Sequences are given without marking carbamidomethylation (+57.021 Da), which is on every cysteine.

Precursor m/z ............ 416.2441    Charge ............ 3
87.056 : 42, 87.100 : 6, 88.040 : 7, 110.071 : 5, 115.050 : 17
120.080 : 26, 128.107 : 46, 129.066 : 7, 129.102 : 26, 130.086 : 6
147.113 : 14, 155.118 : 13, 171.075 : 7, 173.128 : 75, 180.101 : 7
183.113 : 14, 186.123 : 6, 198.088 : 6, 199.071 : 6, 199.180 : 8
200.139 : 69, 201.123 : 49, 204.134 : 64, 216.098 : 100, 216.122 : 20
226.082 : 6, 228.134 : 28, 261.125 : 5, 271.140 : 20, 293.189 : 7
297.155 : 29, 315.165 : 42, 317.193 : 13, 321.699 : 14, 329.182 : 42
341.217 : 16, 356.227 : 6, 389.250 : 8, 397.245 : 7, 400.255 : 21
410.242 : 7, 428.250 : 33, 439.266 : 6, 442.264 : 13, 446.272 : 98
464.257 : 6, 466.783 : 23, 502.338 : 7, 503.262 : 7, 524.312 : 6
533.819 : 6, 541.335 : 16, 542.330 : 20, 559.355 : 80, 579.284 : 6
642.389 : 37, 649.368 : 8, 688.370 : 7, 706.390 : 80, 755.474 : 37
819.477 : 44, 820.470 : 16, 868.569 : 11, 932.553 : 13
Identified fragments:
mz,ion
87.056,imm N
129.102,y1-H2O
130.086,y1-NH3
147.113,y1
173.128,a2
183.113,b2-H2O
186.123,y2-H2O
198.088,int(TN-H2O)
200.139,int(NL-CO)
201.123,b2
204.134,y2
216.098,int(TN)
228.134,int(NL)
261.125,int(LM[Oxidation])
297.155,b3-H2O
315.165,b3
329.182,int(TNL)
341.217,int(NLL)
356.227,int(LK[GG])
400.255,a4
410.242,y6++
428.250,b4
442.264,int(TNLL)
446.272,y3
466.783,y7++
503.262,int(M[Oxidation]LK[GG])
524.312,b5-NH3
541.335,b5
542.330,y4-NH3
559.355,y4
642.389,y5-CH4SO
688.370,b6
706.390,y5
755.474,y6-CH4SO
819.477,y6
932.553,y7
ID: VTNLLM[Oxidation]LK[GG]GK
Assignment confidence: 80%
Runners-up: VTNILM[Oxidation]LK[GG]GK - 15%
I/L variants: identical fragment masses.

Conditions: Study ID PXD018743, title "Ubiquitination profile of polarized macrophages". The sample analysed here came from Mus musculus. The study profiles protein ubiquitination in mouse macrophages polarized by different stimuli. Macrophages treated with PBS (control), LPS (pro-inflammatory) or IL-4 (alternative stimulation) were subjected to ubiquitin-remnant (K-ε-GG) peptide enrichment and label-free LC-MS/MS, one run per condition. Sample conditions: material: macrophages; treatment: vehicle (PBS); extract: K-ε-GG ubiquitin remnant peptide enrichment. The digest was prepared with trypsin. Instrument used: Q Exactive. Fragmentation used: HCD.